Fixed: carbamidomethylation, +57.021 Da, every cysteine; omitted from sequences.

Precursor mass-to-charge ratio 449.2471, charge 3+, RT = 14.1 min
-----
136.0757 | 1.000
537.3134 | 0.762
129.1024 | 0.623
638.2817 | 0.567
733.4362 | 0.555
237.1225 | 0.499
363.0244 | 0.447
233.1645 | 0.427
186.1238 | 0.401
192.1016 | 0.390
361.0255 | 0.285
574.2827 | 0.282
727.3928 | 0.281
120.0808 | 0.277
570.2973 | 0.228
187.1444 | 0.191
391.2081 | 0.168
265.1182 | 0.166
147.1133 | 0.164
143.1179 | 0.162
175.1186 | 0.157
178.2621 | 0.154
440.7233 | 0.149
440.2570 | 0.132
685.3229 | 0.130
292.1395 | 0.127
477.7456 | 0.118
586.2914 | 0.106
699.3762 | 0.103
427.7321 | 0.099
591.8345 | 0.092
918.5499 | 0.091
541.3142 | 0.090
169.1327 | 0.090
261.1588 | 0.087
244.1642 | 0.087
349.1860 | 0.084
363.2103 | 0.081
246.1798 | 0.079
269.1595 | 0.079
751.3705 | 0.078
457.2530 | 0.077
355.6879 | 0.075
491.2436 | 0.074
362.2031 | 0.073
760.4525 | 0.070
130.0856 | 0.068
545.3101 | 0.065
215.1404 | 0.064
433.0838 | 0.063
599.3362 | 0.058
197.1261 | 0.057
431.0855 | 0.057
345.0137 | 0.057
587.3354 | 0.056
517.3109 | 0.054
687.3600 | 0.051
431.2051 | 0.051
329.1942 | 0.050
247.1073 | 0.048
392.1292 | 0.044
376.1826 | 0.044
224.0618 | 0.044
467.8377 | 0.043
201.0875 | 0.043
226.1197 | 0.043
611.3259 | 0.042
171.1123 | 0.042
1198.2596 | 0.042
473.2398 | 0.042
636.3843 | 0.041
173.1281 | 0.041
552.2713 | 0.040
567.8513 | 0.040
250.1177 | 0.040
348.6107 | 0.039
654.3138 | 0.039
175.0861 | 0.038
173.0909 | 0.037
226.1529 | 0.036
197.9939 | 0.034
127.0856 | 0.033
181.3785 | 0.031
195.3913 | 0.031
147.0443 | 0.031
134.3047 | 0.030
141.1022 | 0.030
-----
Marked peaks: 147.1133 [y1] | 246.1798 [y2] | 440.2570 [y4] | 537.3134 [y5] | 269.1595 [y5²⁺] | 636.3843 [y6] | 733.4362 [y7] | 918.5499 [y9] | 541.3142 [y10²⁺] | 591.8345 [y11²⁺] | 265.1182 [b2] | 129.1024 [y1-H2O] | 130.0856 [y1-NH3] | 247.1073 [b2-H2O] | 473.2398 [b9-H2O²⁺] | 237.1225 [a2] | 292.1395 [int. PGH] | 349.1860 [int. YGK] | 391.2081 [int. VPGH] | 136.0757 [Imm-Y]
ID: YTYGKPVPGHVK
Match probability: 0.99
Calculated monoisotopic mass: 1344.7190 Da; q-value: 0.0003; Protein: Murinoglobulin-1 (Mug1, P28665); Position in protein: 254-265; Measured neutral mass: 1344.719 Da; Residues the ladder does not order: G4-K5, G9-H10

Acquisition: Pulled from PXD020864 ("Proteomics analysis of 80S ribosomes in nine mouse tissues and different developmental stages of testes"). organism=Mus musculus. Experimental condition: material: liver; time: adult; extract: 80S ribosome (monosome) proteins. Proteins were proteolysed with trypsin. Instrument: Orbitrap Fusion Lumos, HCD.